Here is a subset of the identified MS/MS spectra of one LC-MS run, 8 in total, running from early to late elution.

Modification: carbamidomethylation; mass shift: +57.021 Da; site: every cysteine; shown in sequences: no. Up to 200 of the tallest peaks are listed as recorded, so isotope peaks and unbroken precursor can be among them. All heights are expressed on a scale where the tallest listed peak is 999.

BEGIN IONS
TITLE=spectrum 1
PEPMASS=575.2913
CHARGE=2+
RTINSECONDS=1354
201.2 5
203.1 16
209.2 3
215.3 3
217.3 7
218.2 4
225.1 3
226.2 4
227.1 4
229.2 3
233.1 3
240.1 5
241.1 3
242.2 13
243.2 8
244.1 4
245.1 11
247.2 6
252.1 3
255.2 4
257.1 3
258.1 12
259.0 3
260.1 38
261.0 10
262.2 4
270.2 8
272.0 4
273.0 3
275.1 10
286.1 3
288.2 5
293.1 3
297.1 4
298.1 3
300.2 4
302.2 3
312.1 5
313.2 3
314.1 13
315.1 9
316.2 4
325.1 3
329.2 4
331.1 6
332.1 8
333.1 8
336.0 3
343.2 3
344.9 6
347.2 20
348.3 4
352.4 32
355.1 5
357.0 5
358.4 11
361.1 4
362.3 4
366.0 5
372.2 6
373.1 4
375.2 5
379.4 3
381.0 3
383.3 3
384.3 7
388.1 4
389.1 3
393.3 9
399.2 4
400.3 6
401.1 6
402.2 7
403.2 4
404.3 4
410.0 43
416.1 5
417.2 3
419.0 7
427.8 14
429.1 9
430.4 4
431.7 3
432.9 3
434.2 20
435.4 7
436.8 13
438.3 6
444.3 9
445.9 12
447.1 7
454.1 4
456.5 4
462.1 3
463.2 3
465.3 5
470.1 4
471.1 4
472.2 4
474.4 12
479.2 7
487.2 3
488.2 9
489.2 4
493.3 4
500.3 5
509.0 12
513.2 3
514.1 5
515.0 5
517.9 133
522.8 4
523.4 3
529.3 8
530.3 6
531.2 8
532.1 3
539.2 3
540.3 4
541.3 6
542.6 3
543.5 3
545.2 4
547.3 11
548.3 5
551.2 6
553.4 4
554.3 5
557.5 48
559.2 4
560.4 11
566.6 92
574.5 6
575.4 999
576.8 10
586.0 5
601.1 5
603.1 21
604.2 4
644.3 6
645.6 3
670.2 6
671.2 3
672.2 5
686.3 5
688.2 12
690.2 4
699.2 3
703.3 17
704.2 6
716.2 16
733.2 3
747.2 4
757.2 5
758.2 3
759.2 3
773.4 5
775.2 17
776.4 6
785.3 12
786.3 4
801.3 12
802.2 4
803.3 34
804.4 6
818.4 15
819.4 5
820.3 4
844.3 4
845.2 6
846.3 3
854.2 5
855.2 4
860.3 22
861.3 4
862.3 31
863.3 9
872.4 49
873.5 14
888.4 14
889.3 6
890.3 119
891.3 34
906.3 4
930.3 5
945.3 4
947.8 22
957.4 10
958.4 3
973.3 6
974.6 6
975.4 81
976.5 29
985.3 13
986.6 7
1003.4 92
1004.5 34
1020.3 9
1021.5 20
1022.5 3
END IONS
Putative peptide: DSEDRLSSLK
Est. probability: 0.99
Formula: C46H80N14O20 | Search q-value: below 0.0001
Fragment matches: 260.1 -> y2, 347.2 -> y3, 434.2 -> y4, 547.3 -> y5, 703.3 -> y6, 352.4 -> y6 2+, 818.4 -> y7, 410.0 -> y7 2+, 474.4 -> y8 2+, 517.9 -> y9 2+, 203.1 -> b2, 603.1 -> b5, 716.2 -> b6, 803.3 -> b7, 890.3 -> b8, 1003.4 -> b9, 242.2 -> y2-H2O, 314.1 -> b3-H2O, 699.2 -> b6-NH3, 785.3 -> b7-H2O, 872.4 -> b8-H2O, 688.2 -> a6, 862.3 -> a8, 566.6 -> precursor-H2O 2+, 548.3 -> y5 13C, 604.2 -> b5 13C, 704.2 -> y6 13C, 786.3 -> b7-H2O 13C, 804.4 -> b7 13C, 819.4 -> y7 13C, 873.5 -> b8-H2O 13C, 891.3 -> b8 13C, 1004.5 -> b9 13C

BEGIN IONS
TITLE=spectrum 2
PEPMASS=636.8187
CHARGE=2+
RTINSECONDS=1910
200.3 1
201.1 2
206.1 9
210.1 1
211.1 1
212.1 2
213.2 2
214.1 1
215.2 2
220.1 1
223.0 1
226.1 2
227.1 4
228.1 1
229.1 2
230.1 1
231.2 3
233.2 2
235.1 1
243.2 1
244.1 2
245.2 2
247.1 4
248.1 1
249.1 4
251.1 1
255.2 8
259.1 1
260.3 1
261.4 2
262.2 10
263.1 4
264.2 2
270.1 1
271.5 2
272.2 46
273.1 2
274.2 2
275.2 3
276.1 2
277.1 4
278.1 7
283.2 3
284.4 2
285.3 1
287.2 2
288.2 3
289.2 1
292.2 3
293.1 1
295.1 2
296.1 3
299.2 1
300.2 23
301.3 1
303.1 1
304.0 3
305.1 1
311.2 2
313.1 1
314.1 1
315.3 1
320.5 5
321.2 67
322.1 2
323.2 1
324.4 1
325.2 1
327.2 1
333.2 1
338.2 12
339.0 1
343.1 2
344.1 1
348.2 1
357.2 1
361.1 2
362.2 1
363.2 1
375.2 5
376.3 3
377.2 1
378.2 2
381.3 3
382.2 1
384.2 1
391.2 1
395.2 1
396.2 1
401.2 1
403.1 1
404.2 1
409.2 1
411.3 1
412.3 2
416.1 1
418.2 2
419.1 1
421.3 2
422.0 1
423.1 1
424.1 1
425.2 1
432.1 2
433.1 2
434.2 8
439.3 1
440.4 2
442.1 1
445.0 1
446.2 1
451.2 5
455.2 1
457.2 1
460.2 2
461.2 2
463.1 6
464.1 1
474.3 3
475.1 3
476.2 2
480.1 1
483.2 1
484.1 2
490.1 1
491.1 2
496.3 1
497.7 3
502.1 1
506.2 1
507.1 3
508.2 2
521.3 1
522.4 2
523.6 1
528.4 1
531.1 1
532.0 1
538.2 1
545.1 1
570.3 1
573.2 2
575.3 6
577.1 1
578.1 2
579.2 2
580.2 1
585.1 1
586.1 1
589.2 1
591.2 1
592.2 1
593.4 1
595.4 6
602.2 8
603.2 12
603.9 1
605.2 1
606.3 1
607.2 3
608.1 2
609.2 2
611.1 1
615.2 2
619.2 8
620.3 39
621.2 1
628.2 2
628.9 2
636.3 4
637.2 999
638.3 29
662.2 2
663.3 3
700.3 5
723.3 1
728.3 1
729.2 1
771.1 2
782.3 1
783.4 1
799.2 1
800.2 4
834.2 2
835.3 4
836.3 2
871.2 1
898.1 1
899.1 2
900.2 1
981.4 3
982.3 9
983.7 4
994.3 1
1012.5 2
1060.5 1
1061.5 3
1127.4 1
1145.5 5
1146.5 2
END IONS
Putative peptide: KYFGDGMVIDK
Est. probability: 0.90
Formula: C58H89N13O17S | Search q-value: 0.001
Fragment matches: 262.2 -> y2, 375.2 -> y3, 474.3 -> y4, 292.2 -> b2, 439.3 -> b3, 274.2 -> b2-H2O, 275.2 -> b2-NH3, 421.3 -> b3-H2O

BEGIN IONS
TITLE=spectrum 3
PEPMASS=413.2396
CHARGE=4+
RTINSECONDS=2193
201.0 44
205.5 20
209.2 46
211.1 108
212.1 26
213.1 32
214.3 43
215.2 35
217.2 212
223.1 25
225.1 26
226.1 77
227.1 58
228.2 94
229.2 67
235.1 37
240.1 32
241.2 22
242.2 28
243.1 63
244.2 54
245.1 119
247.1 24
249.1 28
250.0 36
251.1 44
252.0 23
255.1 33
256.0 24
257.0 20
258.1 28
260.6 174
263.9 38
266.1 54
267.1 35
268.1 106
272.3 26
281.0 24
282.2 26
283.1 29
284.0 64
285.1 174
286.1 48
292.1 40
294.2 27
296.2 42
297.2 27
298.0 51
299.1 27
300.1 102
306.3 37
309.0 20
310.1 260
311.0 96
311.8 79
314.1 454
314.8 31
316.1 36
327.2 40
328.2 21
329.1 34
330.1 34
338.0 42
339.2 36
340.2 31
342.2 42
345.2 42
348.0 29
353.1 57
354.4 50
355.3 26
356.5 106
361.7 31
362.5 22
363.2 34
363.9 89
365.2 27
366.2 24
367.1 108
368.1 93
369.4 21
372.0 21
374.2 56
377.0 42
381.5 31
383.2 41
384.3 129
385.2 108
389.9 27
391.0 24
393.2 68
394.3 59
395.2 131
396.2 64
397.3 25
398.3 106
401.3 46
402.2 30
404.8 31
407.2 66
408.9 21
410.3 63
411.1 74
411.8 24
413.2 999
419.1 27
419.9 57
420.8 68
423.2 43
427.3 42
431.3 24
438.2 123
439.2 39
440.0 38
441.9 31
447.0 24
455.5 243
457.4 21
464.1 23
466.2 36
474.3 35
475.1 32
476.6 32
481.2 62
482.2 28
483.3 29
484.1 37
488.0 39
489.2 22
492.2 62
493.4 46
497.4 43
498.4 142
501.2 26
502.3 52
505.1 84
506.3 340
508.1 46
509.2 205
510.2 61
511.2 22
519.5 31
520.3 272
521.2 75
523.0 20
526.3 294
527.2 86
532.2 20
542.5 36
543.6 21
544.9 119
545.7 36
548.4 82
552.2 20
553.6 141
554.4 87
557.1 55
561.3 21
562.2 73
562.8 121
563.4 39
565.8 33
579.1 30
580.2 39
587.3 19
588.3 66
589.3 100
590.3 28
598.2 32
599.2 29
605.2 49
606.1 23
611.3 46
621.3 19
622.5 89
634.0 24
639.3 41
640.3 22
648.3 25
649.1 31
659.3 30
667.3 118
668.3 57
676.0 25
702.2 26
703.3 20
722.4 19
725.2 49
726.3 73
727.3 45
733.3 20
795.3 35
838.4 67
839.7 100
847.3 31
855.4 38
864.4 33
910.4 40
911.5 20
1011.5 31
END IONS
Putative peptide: QRVAALTDKFPLYK
Est. probability: 0.99
Formula: C77H124N20O20 | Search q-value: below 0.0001
Fragment matches: 310.1 -> y2, 423.2 -> y3, 520.3 -> y4, 260.6 -> y4 2+, 667.3 -> y5, 910.4 -> y7, 1011.5 -> y8, 506.3 -> y8 2+, 562.8 -> y9 2+, 285.1 -> b2, 384.3 -> b3, 526.3 -> b5, 639.3 -> b6, 855.4 -> b8, 521.2 -> y4 13C, 527.2 -> b5 13C, 640.3 -> b6 13C, 668.3 -> y5 13C, 911.5 -> y7 13C

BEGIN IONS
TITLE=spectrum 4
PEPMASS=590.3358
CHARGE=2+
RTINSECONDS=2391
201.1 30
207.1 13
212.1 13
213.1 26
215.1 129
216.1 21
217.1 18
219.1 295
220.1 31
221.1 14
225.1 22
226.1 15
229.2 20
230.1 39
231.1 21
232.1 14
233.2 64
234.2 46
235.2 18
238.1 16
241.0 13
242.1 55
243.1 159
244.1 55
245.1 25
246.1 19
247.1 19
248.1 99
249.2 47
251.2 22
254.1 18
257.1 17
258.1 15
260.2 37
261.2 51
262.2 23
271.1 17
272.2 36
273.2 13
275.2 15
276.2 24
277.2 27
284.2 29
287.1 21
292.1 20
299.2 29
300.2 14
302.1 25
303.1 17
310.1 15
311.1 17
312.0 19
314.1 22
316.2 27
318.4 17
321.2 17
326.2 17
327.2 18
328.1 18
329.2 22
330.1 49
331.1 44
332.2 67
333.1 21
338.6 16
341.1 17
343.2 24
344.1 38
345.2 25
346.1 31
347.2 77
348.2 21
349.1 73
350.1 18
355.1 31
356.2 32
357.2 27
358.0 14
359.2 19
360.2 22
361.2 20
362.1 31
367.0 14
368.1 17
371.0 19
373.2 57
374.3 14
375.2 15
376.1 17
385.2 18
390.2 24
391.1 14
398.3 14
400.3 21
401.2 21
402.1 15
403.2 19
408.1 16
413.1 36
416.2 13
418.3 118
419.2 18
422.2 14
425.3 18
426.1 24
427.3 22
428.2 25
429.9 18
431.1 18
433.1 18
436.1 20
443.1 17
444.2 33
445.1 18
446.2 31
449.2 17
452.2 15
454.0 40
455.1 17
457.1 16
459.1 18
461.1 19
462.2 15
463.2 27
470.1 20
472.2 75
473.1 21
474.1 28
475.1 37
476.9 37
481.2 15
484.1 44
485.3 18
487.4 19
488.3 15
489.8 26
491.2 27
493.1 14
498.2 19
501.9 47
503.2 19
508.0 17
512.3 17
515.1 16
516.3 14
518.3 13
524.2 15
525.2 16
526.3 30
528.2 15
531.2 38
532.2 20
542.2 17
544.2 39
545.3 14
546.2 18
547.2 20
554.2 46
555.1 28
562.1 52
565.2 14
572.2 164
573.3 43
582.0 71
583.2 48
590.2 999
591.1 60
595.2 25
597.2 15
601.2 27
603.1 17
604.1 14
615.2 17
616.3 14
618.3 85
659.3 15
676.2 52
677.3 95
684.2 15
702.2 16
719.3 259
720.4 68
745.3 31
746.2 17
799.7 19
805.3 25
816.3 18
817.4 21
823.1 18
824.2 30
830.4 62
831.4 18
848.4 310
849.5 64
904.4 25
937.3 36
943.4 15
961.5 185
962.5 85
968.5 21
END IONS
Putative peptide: AFIETSLAVTK
Est. probability: 0.99
Formula: C54H90N12O17 | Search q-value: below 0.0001
Fragment matches: 248.1 -> y2, 347.2 -> y3, 418.3 -> y4, 618.3 -> y6, 719.3 -> y7, 848.4 -> y8, 961.5 -> y9, 219.1 -> b2, 332.2 -> b3, 230.1 -> y2-H2O, 330.1 -> y3-NH3, 830.4 -> y8-H2O, 201.1 -> b2-H2O, 314.1 -> b3-H2O, 544.2 -> b5-H2O, 419.2 -> y4 13C, 545.3 -> b5-H2O 13C, 720.4 -> y7 13C, 831.4 -> y8-H2O 13C, 849.5 -> y8 13C, 962.5 -> y9 13C

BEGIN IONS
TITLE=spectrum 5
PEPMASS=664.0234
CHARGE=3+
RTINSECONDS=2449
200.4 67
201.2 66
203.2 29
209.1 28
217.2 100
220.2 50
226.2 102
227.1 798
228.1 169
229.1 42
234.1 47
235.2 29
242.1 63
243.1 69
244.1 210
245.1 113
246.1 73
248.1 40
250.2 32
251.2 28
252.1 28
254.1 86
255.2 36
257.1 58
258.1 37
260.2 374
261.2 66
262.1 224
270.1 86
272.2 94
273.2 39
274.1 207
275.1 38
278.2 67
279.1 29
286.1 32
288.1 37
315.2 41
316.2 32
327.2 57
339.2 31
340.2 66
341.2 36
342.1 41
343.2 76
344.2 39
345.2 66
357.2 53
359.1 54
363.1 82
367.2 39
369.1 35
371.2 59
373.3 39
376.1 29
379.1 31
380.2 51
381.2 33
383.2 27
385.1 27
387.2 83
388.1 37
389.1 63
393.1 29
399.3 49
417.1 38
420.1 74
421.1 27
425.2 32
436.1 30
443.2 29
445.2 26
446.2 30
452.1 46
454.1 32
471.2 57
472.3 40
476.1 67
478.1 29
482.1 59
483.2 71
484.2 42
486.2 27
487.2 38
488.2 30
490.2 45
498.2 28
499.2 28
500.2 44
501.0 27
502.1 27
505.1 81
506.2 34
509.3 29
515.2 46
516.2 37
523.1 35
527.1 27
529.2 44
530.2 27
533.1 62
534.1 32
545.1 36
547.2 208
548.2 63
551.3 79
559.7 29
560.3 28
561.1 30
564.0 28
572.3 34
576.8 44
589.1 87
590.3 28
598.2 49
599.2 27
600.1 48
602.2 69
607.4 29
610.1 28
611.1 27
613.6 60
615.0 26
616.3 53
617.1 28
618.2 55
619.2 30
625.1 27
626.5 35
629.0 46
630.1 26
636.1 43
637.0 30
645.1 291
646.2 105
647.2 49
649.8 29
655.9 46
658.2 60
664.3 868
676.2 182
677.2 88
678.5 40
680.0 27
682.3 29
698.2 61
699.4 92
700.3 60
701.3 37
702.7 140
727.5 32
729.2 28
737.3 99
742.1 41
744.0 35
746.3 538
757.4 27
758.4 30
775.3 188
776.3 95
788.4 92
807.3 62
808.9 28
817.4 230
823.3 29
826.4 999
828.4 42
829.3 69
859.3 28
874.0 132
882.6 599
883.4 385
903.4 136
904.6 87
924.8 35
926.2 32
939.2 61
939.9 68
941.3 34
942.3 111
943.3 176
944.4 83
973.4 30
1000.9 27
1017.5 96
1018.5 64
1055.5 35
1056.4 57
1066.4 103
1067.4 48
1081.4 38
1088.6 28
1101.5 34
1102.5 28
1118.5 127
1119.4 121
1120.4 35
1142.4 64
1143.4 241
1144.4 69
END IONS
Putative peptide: LLLCSDGLTNKVEGTELK
Est. probability: 0.99
Formula: C85H148N22O30S | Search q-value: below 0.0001
Fragment matches: 260.2 -> y2, 389.1 -> y3, 547.2 -> y5, 274.1 -> y5 2+, 676.2 -> y6, 775.3 -> y7, 903.4 -> y8, 1017.5 -> y9, 1118.5 -> y10, 645.1 -> y12 2+, 702.7 -> y13 2+, 746.3 -> y14 2+, 826.4 -> y15 2+, 882.6 -> y16 2+, 227.1 -> b2, 340.2 -> b3, 973.4 -> b9, 548.2 -> y5 13C, 677.2 -> y6 13C, 776.3 -> y7 13C, 904.6 -> y8 13C, 1018.5 -> y9 13C

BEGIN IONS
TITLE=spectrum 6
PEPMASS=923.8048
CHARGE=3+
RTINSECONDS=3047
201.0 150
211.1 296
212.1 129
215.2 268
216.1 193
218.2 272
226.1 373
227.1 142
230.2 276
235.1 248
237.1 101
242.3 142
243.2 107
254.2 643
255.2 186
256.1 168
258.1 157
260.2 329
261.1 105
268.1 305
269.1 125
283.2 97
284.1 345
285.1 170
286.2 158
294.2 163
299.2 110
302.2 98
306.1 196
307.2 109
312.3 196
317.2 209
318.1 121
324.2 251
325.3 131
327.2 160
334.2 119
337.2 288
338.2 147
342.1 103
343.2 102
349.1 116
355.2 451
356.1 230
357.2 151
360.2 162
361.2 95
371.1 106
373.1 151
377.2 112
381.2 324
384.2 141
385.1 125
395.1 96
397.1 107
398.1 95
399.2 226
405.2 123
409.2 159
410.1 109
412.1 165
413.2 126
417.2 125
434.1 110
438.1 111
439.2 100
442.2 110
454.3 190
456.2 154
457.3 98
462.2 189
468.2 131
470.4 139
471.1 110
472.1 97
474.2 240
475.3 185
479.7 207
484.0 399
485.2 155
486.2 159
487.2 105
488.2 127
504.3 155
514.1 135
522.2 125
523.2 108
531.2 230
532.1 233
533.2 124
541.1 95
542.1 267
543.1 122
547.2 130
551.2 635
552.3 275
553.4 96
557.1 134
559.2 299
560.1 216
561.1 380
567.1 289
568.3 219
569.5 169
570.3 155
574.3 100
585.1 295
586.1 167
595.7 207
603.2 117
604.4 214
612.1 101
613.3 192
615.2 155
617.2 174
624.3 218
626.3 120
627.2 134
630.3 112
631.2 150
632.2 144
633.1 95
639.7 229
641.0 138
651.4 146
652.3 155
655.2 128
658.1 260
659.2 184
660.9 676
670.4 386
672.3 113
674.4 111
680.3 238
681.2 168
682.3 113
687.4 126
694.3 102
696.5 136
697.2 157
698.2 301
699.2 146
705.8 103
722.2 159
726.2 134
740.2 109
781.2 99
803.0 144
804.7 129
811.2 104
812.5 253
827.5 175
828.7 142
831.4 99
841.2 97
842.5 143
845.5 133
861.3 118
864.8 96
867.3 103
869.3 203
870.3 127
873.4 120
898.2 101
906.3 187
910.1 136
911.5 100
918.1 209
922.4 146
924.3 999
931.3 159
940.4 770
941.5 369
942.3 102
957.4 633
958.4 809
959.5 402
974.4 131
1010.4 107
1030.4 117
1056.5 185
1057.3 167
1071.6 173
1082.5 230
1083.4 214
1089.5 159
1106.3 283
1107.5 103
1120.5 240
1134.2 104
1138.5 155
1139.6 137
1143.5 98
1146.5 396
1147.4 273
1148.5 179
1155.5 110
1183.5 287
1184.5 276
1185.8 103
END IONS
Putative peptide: LTALGEHFAPTLSALTGDEM(+15.99)FPHVAK
Est. probability: 0.99
Formula: C125H193N31O38S | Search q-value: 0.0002
Fragment matches: 218.2 -> y2, 317.2 -> y3, 454.3 -> y4, 551.2 -> y5, 698.2 -> y6, 845.5 -> y7, 974.4 -> y8, 1089.5 -> y9, 1146.5 -> y10, 215.2 -> b2, 399.2 -> b4, 456.2 -> b5, 585.1 -> b6, 722.2 -> b7, 869.3 -> b8, 940.4 -> b9, 1138.5 -> b11, 812.5 -> b16 2+, 552.3 -> y5 13C, 699.2 -> y6 13C, 870.3 -> b8 13C, 941.5 -> b9 13C, 1139.6 -> b11 13C, 1147.4 -> y10 13C

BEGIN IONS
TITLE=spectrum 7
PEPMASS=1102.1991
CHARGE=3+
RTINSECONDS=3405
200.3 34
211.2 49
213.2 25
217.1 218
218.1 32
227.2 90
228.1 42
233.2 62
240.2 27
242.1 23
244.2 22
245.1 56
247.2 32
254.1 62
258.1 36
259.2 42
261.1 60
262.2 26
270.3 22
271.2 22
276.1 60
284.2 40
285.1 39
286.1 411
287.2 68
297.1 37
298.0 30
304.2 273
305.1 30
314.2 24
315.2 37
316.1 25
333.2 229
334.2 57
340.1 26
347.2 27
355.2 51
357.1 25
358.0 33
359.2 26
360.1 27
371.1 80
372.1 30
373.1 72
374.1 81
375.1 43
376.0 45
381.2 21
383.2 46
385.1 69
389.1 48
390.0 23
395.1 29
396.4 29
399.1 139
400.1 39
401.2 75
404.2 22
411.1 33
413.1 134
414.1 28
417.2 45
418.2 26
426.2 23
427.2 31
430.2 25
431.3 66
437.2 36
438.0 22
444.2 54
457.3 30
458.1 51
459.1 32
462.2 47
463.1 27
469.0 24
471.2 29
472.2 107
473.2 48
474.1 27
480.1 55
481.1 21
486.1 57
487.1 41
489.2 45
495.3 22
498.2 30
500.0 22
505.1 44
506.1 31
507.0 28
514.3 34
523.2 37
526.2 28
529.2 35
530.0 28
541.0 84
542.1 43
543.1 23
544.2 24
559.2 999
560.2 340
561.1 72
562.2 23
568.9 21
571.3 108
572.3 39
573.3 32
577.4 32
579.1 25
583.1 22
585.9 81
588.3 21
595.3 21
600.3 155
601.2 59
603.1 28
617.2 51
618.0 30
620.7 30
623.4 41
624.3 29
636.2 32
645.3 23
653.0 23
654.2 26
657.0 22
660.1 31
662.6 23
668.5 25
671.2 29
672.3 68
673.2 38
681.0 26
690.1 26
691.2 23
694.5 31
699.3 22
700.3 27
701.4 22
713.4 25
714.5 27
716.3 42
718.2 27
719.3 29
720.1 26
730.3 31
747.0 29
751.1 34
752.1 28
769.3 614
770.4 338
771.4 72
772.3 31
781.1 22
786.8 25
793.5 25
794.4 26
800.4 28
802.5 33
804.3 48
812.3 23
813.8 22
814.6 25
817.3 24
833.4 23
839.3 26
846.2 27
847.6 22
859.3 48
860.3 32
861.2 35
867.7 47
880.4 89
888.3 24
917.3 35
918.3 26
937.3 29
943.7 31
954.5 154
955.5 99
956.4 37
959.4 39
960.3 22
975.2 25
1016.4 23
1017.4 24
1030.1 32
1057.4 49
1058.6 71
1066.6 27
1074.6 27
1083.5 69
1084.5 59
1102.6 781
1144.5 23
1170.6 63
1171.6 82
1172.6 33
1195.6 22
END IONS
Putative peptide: SESLPVGFAKPDMNIFIMDEEGQPLPEGEK
Est. probability: 0.99
Formula: C146H226N34O49S2 | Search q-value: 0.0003
Fragment matches: 333.2 -> y3, 462.2 -> y4, 559.2 -> y5, 769.3 -> y7, 954.5 -> y9, 217.1 -> b2, 304.2 -> b3, 417.2 -> b4, 514.3 -> b5, 880.4 -> y8-NH3, 286.1 -> b3-H2O, 399.1 -> b4-H2O, 400.1 -> b4-H2O 13C, 560.2 -> y5 13C, 770.4 -> y7 13C, 955.5 -> y9 13C

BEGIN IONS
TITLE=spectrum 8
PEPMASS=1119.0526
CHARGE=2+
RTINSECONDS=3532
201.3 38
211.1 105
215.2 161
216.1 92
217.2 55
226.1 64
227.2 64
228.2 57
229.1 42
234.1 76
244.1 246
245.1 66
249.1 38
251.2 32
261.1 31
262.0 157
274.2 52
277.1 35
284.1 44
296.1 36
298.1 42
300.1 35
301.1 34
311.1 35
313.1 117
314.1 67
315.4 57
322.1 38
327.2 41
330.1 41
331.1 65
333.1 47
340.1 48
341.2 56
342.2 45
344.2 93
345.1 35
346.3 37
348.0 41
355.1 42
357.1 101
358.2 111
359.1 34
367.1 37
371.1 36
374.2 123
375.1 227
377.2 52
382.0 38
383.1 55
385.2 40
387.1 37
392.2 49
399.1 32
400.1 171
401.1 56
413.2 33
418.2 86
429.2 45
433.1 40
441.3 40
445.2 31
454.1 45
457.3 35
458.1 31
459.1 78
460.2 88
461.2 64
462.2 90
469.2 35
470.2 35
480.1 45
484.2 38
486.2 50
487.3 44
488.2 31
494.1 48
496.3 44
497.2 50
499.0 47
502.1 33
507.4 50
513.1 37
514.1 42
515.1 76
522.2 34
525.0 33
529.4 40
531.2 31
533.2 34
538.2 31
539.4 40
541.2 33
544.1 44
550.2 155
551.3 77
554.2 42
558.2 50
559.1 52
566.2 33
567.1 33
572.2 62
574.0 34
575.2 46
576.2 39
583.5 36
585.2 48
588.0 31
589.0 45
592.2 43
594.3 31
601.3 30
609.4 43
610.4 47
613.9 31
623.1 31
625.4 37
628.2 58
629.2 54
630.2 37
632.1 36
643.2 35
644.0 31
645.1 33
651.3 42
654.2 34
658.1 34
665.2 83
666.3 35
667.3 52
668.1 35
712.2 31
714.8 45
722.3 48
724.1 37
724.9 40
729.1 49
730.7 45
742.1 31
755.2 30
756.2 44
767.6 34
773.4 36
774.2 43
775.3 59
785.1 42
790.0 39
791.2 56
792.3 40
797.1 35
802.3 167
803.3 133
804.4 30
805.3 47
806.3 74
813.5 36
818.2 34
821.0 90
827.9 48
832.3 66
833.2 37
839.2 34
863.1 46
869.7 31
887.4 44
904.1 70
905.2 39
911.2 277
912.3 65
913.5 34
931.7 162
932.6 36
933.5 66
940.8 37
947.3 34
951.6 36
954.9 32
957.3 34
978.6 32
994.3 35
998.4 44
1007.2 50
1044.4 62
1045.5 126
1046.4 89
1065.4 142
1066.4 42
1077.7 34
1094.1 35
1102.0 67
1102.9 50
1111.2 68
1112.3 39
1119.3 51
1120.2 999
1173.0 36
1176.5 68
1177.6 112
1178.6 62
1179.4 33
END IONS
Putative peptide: NESSPIYLASMLEHDYLVR
Est. probability: 0.99
Formula: C99H153N25O32S | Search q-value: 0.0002
Fragment matches: 274.2 -> y2, 387.1 -> y3, 550.2 -> y4, 665.2 -> y5, 802.3 -> y6, 244.1 -> b2, 331.1 -> b3, 418.2 -> b4, 515.1 -> b5, 628.2 -> b6, 791.2 -> b7, 313.1 -> b3-H2O, 400.1 -> b4-H2O, 497.2 -> b5-H2O, 773.4 -> b7-H2O, 774.2 -> b7-NH3, 887.4 -> b8-NH3, 666.3 -> y5 13C

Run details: The sample is from Bacillus subtilis subsp. subtilis NCIB 3610 = ATCC 6051 = DSM 10. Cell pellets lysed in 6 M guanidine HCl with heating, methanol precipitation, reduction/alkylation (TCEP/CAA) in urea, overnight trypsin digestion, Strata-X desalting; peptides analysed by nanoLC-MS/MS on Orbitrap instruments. Recorded for this sample: strain: NCIB 3610; material: pellicle biofilm cells; time: 28 h. Cleaved with trypsin. For these spectra the fragmentation method was HCD. Fragment tolerance: 0.5 m/z.